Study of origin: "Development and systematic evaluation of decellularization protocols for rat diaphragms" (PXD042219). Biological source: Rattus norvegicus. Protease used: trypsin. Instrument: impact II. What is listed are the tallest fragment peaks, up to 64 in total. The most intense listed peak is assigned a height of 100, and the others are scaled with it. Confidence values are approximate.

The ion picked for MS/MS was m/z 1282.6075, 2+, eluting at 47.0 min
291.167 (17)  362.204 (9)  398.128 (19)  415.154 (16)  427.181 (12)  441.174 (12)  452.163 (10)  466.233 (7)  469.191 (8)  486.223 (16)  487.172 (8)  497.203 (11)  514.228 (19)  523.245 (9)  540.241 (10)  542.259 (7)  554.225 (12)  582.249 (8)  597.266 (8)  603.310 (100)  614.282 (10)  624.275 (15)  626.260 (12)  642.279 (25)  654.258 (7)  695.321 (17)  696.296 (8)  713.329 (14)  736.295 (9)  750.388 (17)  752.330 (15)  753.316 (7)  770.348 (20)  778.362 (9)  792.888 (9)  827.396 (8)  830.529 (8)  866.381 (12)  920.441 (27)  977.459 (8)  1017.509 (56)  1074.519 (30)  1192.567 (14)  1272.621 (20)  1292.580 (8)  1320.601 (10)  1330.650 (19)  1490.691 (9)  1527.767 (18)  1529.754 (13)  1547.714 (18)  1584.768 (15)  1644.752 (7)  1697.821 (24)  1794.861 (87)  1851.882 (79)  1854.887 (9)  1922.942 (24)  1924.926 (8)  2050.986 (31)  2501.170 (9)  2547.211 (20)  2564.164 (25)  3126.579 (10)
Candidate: none found
Observed mass: 2563.200 Da